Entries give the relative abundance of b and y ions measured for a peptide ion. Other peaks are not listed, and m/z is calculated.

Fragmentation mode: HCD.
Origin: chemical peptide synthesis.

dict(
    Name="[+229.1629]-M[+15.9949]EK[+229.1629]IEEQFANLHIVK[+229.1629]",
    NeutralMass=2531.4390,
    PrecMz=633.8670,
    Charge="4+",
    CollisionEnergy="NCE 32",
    mz=[363.247, 376.276, 419.789, 432.257, 475.344, 476.811, 488.799, 553.320, 588.428, 649.013, 676.407, 681.871, 686.708, 714.414, 719.421, 719.731, 725.487, 755.405, 790.923, 835.477, 847.945, 904.487, 952.614],
    intensity=[35.0, 36.0, 6.0, 3.0, 100.0, 5.0, 4.0, 7.0, 72.0, 38.0, 2.0, 26.0, 16.0, 4.0, 5.0, 7.0, 26.0, 18.0, 20.0, 2.0, 78.0, 64.0, 3.0],
    assignment=["y4++", "y1", "y5++", "b3++", "y2", "y6++", "b4++", "b5++", "y3", "b12+++", "y13+++", "b7++", "b13+++", "y10++", "y14+++", "b14+++", "y4", "b8++", "b9++", "y12++", "b10++", "b11++", "y6"]
)

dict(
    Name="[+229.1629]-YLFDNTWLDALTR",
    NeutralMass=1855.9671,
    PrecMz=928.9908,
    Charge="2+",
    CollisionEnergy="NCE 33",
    mz=[175.119, 276.167, 389.251, 393.234, 460.288, 506.318, 575.315, 653.386, 688.399, 768.413, 874.478, 882.456, 975.526, 983.504, 1089.569, 1169.583, 1204.596, 1282.667, 1351.664, 1397.694, 1464.748, 1468.731],
    intensity=[22.0, 5.0, 4.0, 49.0, 100.0, 31.0, 6.0, 11.0, 4.0, 35.0, 4.0, 6.0, 3.0, 11.0, 21.0, 4.0, 6.0, 3.0, 9.0, 12.0, 7.0, 2.0],
    assignment=["y1", "y2", "y3", "b1", "y4", "b2", "y5", "b3", "y6", "b4", "y7", "b5", "y8", "b6", "y9", "b7", "y10", "b8", "y11", "b9", "y12", "b10"]
)

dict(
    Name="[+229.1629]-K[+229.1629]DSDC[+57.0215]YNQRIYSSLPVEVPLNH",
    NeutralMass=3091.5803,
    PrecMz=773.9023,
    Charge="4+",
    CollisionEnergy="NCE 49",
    mz=[156.077, 270.120, 294.218, 351.731, 383.204, 395.247, 452.761, 480.257, 532.776, 542.608, 587.428, 614.308, 634.658, 663.668, 671.329, 692.679, 702.455, 730.365, 735.358, 813.409, 904.514, 951.483, 994.999, 1038.515, 1143.583, 1227.608, 1257.639, 1341.651, 1469.709],
    intensity=[100.0, 31.0, 3.0, 28.0, 4.0, 3.0, 32.0, 10.0, 12.0, 7.0, 7.0, 6.0, 4.0, 4.0, 10.0, 9.0, 14.0, 3.0, 8.0, 5.0, 12.0, 3.0, 4.0, 7.0, 1.0, 1.0, 4.0, 2.0, 1.0],
    assignment=["y1", "y2", "b1++", "b2++", "y3", "b3++", "b4++", "y4", "b5++", "b9+++", "b1", "b6++", "b11+++", "b12+++", "b7++", "b13+++", "b2", "y18+++", "b8++", "b9++", "b4", "b11++", "b12++", "b13++", "b15++", "b6", "b17++", "b7", "b8"]
)

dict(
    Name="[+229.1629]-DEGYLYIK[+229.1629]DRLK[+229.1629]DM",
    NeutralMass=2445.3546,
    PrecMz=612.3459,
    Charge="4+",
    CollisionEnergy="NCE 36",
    mz=[345.197, 446.268, 455.276, 474.240, 492.971, 531.261, 547.325, 571.319, 585.020, 609.014, 622.343, 639.374, 658.381, 682.410, 694.325, 701.396, 720.911, 735.427, 738.952, 778.424, 807.409, 820.484, 877.026, 970.472],
    intensity=[21.6, 100.0, 2.7, 13.5, 2.7, 37.8, 18.9, 24.3, 18.9, 5.4, 10.8, 5.4, 18.9, 13.5, 64.8, 32.4, 8.1, 18.9, 18.9, 64.8, 32.4, 16.2, 5.4, 10.8],
    assignment=["b1", "y5++", "y7+++", "b2", "y8+++", "b3", "y9+++", "b10+++", "y10+++", "b11+++", "y3", "y11+++", "y12+++", "y7++", "b4", "y13+++", "b8++", "y4", "y8++", "b9++", "b5", "y9++", "y10++", "b6"]
)